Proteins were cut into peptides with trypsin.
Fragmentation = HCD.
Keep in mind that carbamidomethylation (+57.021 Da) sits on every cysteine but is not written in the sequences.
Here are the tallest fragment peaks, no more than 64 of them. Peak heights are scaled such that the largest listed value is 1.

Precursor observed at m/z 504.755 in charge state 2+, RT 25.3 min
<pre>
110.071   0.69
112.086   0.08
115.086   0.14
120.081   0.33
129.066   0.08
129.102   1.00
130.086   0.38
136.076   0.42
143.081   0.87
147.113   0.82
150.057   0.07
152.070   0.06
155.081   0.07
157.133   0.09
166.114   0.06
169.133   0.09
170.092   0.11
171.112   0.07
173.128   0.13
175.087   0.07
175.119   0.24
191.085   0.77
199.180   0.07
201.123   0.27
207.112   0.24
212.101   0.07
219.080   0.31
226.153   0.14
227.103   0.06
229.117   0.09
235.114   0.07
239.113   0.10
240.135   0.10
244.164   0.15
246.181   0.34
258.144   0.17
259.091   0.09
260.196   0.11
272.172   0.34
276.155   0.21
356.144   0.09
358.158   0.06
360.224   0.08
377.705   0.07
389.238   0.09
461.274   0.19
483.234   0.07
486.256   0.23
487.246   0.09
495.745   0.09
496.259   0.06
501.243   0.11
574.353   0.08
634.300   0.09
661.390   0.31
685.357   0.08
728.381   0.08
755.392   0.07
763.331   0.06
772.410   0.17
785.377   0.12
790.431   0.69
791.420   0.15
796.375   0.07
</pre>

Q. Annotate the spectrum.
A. 147.113 is y1 +K, 246.181 is y2 +V, 360.224 is y3 +N, 461.274 is y4 +T, 574.353 is y5 +I, 661.390 is y6 +S, 790.431 is y7 +E, 219.080 is b2 +SM, 763.331 is b7, 129.102 is y1-H2O, 130.086 is y1-NH3, 772.410 is y7-H2O, 191.085 is a2, 495.745 is precursor-H2O^2+

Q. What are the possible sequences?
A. SMESITNVK
Probability correct: 99%